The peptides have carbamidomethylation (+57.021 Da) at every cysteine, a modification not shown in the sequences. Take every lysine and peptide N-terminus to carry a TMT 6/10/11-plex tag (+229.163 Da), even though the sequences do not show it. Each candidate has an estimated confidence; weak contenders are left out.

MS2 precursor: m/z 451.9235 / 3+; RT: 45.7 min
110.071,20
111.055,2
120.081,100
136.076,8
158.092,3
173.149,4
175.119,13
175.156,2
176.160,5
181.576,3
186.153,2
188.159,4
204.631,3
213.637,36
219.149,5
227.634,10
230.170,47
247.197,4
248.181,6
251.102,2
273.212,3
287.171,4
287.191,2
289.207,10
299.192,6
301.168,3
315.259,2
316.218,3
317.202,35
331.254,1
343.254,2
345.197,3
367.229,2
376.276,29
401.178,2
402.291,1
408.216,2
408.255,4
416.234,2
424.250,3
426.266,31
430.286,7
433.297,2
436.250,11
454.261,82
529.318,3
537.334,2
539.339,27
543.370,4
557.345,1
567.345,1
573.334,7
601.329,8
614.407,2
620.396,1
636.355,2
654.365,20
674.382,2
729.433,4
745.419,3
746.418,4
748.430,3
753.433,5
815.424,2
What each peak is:
ion	m/z
y1+	376.276
y2+	539.339
y3+	654.365
y4+	753.433
b1+	317.202
b2+	454.261
b2++	227.634
b3+	601.329
b3++	301.168
b5+	815.424
b5++	408.216
y3-H2O+	636.355
b2-H2O+	436.250
a1+	289.207
a2+	426.266
a3+	573.334
immonium H	110.071
immonium F	120.081
immonium Y	136.076
intact tag	230.170
Peptide candidates: {"SHFVDYK": "99%"}
Modified residues: only the fixed ones
Chemical formula: C58[13C]8H98N12[15N]2O16
Explained intensity: 73%
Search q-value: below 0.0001
Source protein: SLIT and NTRK-like protein 1 (Slitrk1, Q810C1)
Protein positions: 393-399
Protein's organism: Mus musculus
Precursor neutral mass: 1352.749 Da
Order not fixed by the main ion series: none

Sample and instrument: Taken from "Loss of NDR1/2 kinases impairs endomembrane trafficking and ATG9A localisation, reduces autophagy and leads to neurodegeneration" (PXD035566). Sample: Mus musculus. The sample: strain: C57BL/6J background; material: hippocampus; time: postnatal day 20; extract: total proteome (phospho-enrichment flow-through), high-pH reversed-phase fraction; tmt mix: 5 control and 5 Ndr1/2 double knockout hippocampi; fraction: high-pH fraction 4. Cleaved with trypsin. Measured on Orbitrap Eclipse (HCD).